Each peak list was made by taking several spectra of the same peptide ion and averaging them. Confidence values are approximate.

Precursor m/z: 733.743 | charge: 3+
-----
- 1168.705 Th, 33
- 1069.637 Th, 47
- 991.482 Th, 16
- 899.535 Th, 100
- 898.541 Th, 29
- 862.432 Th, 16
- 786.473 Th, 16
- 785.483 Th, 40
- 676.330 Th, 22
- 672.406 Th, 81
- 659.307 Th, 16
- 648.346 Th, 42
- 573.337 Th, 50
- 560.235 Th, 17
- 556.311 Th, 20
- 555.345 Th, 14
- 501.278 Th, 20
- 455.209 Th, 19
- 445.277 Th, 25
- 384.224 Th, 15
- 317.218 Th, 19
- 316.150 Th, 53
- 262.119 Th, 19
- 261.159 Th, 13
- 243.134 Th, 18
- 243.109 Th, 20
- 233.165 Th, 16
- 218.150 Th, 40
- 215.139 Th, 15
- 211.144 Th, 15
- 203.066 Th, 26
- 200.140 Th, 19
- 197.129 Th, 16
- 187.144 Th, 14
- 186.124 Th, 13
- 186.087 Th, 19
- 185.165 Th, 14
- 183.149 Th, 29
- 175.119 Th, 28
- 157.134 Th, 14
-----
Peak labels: 218.15 -> y(2), 317.22 -> y(3), 445.28 -> y(4), 573.34 -> y(5), 672.41 -> y(6), 785.48 -> y(7), 899.54 -> y(8), 1069.64 -> y(9), 1168.71 -> y(10), 203.07 -> b(2), 316.15 -> b(3), 676.33 -> b(6), 200.14 -> y(2)-18, 556.31 -> y(5)-17, 560.24 -> b(5)-17, 659.31 -> b(6)-17, 186.09 -> int NA, 233.17 -> int LF-28, 243.11 -> int NAG, 261.16 -> int LF, 262.12 -> int FN, 384.22 -> int VK[+42.0106]N
Candidates:
  SDLFNVNAGIVK[+42.0106]NLVQQVAK (confidence 99%)
Chemical formula: C98H163N27O30 | Calculated mass: 2198.2059 Da | Organism: Escherichia coli

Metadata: The sample analysed here came from Escherichia coli. The peptide ions were fragmented by HCD.